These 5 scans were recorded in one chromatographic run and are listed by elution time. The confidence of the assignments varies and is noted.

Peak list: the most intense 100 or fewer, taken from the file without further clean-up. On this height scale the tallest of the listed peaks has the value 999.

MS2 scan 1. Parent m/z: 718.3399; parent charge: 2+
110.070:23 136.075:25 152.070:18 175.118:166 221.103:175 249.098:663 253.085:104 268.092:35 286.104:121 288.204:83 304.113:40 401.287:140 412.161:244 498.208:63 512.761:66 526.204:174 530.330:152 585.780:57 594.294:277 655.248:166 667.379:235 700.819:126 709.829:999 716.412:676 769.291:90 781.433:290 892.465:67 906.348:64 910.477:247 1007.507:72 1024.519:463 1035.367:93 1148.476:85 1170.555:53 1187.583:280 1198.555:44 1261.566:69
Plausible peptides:
- [-17.0265]-QHYNENHELLR 0.99
Bonds covered: 9 of 10
Matched peaks: immonium H = 110.07, immonium Y = 136.08, y1 = 175.12, a2 = 221.10, b2 = 249.10, y2 = 288.20, y3 = 401.29, b3 = 412.16, a4 = 498.21, y8 2+ = 512.76, b4 = 526.20, y4 = 530.33, y9-NH3 2+ = 585.78, y9 2+ = 594.29, b5 = 655.25, precursor-NH3 2+ = 709.83, b6 = 769.29, y6 = 781.43, y7-H2O = 892.47, b7 = 906.35, y7 = 910.48, y8 = 1024.52, b9 = 1148.48, y9-NH3 = 1170.56, y9 = 1187.58, b10 = 1261.57

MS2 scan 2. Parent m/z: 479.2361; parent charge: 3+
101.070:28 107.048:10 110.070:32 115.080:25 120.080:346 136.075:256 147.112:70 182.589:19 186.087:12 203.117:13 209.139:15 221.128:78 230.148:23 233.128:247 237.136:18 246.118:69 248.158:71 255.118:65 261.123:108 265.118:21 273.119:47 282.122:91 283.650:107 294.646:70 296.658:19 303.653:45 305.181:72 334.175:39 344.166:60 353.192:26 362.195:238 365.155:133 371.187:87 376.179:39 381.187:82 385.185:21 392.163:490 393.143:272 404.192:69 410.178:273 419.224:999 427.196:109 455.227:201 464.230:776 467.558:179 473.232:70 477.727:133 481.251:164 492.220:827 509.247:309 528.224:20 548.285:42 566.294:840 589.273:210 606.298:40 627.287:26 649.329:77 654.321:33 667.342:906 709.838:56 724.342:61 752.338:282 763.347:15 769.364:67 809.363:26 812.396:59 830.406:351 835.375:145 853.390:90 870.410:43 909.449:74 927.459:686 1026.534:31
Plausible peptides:
- YNQLSYTTNGFK 0.75
- something else 0.25
Matched peaks: immonium Q = 101.07, immonium F = 120.08, immonium Y = 136.08, y1 = 147.11, y4 2+ = 233.13, TNG internal = 273.12, y5 2+ = 283.65, y6 2+ = 334.18, precursor-H2O 3+ = 473.23, y5-H2O = 548.29, y5 = 566.29, b5-NH3 = 589.27, b5 = 606.30, y6-H2O = 649.33, y6 = 667.34, b6-NH3 = 752.34, b6 = 769.36, y7-H2O = 812.40, y7 = 830.41, b7-NH3 = 853.39, b7 = 870.41

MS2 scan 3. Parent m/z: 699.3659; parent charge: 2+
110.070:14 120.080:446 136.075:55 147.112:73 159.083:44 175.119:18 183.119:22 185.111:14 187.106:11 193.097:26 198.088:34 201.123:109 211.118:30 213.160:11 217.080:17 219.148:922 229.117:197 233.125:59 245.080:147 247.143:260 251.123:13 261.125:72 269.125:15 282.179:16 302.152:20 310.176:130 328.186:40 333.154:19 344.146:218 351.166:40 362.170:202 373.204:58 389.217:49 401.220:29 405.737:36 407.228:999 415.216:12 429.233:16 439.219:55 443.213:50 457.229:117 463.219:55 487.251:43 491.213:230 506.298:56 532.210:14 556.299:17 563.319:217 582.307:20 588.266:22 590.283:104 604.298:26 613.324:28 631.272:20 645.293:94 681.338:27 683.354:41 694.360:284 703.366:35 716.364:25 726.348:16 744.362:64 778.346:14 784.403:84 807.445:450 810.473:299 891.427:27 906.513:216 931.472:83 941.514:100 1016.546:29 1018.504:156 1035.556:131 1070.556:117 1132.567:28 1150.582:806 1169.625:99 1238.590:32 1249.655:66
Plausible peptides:
- FVDEVIMGVPYK as its M+1 isotope 0.90
Bonds covered: 11 of 11
Matched peaks: immonium F = 120.08, immonium Y = 136.08, y1 = 147.11, VI internal = 213.16, a2 = 219.15, b2 = 247.14, PY internal = 261.13, IMG internal = 302.15, y2 = 310.18, VDE internal = 344.15, b3 = 362.17, y3-H2O = 389.22, VIMG internal = 401.22, y3 = 407.23, VDEV internal = 443.21, a4 = 463.22, b4 = 491.21, y4 = 506.30, y5 = 563.32, b5 = 590.28, y6 = 694.36, b6 = 703.37, y7 = 807.45, b8 = 891.43, y8 = 906.51, y9 = 1035.56, y10-H2O = 1132.57, y10 = 1150.58, y11 = 1249.66
Likely co-fragmented peptide: EVVEMPLLNPEK (2+), giving b2 = 229.12, b3 = 328.19, b4 = 457.23, y4 = 487.25, b5 = 588.27, y7 = 810.47, y8 = 941.51, y9 = 1070.56, y10 = 1169.63

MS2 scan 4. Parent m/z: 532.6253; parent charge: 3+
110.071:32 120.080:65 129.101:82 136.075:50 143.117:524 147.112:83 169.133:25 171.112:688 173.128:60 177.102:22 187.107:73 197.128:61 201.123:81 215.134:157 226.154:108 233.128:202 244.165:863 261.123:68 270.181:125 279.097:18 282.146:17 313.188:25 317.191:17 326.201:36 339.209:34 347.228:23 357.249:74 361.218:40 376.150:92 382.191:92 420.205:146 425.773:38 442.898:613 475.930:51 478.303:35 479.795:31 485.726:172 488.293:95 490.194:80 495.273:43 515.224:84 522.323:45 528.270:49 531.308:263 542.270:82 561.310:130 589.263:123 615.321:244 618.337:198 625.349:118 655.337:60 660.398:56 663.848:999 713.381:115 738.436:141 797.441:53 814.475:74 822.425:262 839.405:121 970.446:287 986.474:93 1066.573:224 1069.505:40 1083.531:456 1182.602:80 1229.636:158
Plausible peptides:
- AVVPYDNVLHMIPK 0.99
Bonds covered: 10 of 13
Matched peaks: immonium H = 110.07, y1-H2O = 129.10, immonium Y = 136.08, a2 = 143.12, y1 = 147.11, VP-CO internal = 169.13, b2 = 171.11, VP internal = 197.13, y2-H2O = 226.15, PY-CO internal = 233.13, y2 = 244.17, PY internal = 261.12, b3 = 270.18, YD internal = 279.10, y3 = 357.25, PYD internal = 376.15, LHM internal = 382.19, y11 3+ = 442.90, y4 = 488.29, PYDN internal = 490.19, LHMI internal = 495.27, PYDNV internal = 589.26, y10 2+ = 615.32, y5 = 625.35, y11-NH3 2+ = 655.34, y11 2+ = 663.85, y12 2+ = 713.38, y6 = 738.44, y9 = 1066.57, y10 = 1229.64

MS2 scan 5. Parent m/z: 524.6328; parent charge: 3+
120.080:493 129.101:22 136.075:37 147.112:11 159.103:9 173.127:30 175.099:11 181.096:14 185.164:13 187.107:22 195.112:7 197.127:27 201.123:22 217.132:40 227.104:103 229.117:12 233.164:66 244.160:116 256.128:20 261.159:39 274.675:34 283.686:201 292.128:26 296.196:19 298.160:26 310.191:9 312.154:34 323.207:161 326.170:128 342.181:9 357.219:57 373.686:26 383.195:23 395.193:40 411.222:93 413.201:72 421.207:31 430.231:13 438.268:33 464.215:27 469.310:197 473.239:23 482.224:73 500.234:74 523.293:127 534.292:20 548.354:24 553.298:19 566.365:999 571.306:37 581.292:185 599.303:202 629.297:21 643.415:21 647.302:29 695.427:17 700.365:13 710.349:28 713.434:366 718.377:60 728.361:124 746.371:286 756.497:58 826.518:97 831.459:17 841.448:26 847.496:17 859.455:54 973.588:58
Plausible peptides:
- SLETPAFLAKNPVGK 0.90
Bonds covered: 5 of 14
Matched peaks: immonium F = 120.08, y1-H2O = 129.10, y1 = 147.11, a2 = 173.13, y2-NH3 = 187.11, PV internal = 197.13, b2 = 201.12, FL-CO internal = 233.16, FL internal = 261.16, b3-H2O = 312.15, y7 2+ = 357.22, b4-H2O = 413.20, a6 = 571.31, b6-H2O = 581.29, b6 = 599.30, y7 = 713.43, a7 = 718.38, b7-H2O = 728.36, b7 = 746.37, y8 = 826.52, a8 = 831.46, b8-H2O = 841.45, b8 = 859.46, y9 = 973.59

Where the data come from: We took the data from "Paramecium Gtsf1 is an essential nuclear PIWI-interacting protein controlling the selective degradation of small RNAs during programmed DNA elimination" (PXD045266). The biological source of the sample is Paramecium triaurelia. Anti-FLAG M2 agarose IP of whole-cell lysates; on-bead TCEP/MMTS reduction-alkylation and trypsin digestion; nano-LC RP-18 (0-35% ACN, 160 min) on an Orbitrap Elite with data-dependent MS/MS; label-free quantification. Conditions of this sample: strain: 51; material: whole cells; time: about 1.5 h before onset of autogamy; extract: anti-FLAG immunoprecipitation. Proteolysis was carried out with trypsin. The mass spectrometer was LTQ Orbitrap Elite.